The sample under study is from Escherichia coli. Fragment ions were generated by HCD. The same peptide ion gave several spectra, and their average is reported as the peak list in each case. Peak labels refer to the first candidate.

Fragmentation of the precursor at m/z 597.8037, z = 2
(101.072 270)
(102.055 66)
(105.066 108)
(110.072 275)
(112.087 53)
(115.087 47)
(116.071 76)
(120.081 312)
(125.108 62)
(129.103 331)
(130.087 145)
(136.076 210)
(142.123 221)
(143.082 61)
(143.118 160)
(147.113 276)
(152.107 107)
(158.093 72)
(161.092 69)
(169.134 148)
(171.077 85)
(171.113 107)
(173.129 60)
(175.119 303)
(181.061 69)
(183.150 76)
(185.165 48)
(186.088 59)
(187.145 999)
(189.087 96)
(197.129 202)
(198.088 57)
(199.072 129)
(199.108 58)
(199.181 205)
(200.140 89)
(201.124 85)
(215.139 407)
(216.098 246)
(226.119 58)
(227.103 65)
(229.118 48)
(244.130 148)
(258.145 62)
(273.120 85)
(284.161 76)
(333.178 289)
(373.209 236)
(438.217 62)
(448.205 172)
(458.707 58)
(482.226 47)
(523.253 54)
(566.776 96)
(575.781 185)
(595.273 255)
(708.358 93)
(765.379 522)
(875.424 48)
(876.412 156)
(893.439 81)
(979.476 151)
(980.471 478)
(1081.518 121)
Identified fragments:
y1: 147.113
y3: 333.178
y4: 448.205
y5: 595.273
y6: 708.358
y7: 765.379
y8: 893.439
y9: 980.471
y10: 1081.518
b2: 215.139
y1-H2O: 129.103
y1-NH3: 130.087
y2-H2O: 258.145
y8-H2O: 875.424
y8-NH3: 876.412
y8-H2O++: 438.217
y9-NH3++: 482.226
b2-H2O: 197.129
b3-H2O: 284.161
a2: 187.145
internal GL-CO: 143.118
internal QG-CO: 158.093
internal TS-CO: 161.092
internal TS-H2O: 171.077
internal GL: 171.113
internal QG: 186.088
internal TS: 189.087
internal SQ-H2O: 198.088
internal SQ: 216.098
internal SQG: 273.120
immonium Q: 101.072
immonium E: 102.055
immonium F: 120.081
Likeliest peptide: LTSQGLFDGEK (99%)
Modifications: none
Molecular formula: C52H83N13O19
Monoisotopic mass: 1193.5928 Da
Bond coverage: 9 of 10
Organism: Escherichia coli